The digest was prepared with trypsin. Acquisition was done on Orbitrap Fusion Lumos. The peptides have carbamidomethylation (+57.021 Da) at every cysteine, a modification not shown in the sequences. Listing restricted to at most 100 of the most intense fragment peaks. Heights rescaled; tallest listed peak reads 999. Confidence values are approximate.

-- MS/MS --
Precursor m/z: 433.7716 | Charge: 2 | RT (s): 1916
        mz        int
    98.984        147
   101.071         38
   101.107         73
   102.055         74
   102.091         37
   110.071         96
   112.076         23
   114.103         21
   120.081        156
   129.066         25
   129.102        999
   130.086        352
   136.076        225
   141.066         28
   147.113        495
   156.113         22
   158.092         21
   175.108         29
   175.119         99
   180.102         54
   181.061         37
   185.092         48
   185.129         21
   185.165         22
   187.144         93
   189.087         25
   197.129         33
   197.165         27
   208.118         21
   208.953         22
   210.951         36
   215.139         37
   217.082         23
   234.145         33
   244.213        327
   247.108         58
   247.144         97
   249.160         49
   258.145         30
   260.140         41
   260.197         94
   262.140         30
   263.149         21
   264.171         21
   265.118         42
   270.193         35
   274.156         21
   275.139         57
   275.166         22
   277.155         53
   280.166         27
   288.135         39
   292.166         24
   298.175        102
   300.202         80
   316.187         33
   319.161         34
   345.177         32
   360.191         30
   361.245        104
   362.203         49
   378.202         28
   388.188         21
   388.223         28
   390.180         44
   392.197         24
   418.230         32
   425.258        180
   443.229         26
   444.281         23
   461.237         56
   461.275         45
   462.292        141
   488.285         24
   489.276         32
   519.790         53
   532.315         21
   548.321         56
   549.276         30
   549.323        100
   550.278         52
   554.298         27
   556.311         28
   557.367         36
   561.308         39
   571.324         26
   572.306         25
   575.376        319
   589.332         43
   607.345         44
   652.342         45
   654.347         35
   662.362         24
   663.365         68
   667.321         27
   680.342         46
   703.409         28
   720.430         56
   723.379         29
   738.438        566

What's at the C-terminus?
Lysine, K.

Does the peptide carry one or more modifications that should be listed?
No.

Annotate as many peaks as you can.
a1: 101.107
y1-H2O: 129.102
y1-NH3: 130.086
imm. Y: 136.076
y1: 147.113
y2: 260.197
a2: 264.171
b2-H2O: 274.156
b2-NH3: 275.139
b2: 292.166
internal LTT-H2O: 298.175
internal LTT: 316.187
internal YLT-H2O: 360.191
y3: 361.245
internal YLT: 378.202
b3-NH3: 388.223
parent-NH3(2+): 425.258
y4-H2O: 444.281
y4: 462.292
b4-H2O: 488.285
b4-NH3: 489.276
y5-H2O: 557.367
y5: 575.376
b5-H2O: 589.332
b5: 607.345
b6-NH3: 703.409
b6: 720.430
y6: 738.438

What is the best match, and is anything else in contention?
KYLTTLK - 99%

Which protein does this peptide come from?
Peroxiredoxin, putative (EHI_122310, C4MBP3), residues 228 to 234; it is shared, with other genes numbering 1.

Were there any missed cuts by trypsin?
1, located after K1.

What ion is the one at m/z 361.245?
The annotation at m/z 361.245 is y3, which stands for the last 3 residues (TLK), charge 1+.

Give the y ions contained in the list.
y1, y2, y3, y4, y5 and y6.